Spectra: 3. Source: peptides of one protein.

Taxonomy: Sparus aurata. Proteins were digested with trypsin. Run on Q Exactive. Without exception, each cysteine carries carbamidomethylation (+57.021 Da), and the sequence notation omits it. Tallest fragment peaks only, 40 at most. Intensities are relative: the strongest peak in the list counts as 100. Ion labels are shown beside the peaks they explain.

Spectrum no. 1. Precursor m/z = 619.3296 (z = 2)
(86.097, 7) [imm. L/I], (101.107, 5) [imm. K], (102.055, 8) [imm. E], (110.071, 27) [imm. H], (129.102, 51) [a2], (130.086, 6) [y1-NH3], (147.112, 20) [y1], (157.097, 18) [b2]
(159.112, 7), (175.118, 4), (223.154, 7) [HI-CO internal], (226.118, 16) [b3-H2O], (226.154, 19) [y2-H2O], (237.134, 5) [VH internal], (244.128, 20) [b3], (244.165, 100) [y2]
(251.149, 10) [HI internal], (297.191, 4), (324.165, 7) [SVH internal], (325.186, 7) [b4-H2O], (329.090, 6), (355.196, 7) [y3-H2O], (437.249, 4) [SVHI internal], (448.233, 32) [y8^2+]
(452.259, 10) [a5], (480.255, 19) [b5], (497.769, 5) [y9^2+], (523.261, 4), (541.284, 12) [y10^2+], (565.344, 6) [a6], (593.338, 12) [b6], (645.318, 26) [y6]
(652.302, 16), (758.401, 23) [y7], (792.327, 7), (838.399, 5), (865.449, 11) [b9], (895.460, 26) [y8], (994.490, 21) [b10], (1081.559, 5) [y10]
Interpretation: GVSVHISNAEPK
Probability correct: 0.99
Runners-up: none found

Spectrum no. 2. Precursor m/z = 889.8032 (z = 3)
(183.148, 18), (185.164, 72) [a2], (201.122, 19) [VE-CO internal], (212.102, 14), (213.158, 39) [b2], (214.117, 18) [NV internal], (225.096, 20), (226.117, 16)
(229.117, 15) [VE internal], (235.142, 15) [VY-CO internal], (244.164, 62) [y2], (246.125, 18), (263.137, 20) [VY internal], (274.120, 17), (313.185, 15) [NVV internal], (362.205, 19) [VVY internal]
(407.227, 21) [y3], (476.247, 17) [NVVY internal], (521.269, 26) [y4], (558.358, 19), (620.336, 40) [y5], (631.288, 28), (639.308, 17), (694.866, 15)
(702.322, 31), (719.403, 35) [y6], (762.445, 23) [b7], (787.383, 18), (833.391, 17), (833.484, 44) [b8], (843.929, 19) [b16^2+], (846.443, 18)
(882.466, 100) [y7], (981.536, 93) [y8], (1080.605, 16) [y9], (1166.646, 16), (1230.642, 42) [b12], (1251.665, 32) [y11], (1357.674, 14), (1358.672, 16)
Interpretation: LVEGILHAPENGWGNVVYVVNYPK
Probability correct: 0.99
Runners-up: none found

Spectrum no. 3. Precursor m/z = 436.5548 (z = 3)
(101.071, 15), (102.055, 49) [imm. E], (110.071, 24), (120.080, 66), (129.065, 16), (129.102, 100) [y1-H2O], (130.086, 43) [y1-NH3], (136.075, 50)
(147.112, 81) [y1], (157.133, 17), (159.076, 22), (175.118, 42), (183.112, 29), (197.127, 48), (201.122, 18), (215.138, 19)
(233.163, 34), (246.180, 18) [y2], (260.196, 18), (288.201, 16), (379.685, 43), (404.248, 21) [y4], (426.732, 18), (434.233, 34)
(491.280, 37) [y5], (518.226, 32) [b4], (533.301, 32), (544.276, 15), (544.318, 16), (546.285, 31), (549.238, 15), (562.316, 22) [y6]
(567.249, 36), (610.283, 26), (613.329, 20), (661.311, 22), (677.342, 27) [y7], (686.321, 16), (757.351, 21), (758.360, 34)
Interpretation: KMEEIDASSAVK
Probability correct: 0.99
Runners-up: none found

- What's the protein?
  TAR DNA-binding protein 43 (TARDBP, A0A671WC67).

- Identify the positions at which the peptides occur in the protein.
  LVEGILHAPENGWGNVVYVVNYPK (57-80), KMEEIDASSAVK (94-105), GVSVHISNAEPK (261-272).

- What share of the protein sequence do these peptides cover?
  10% (48 of 482 residues).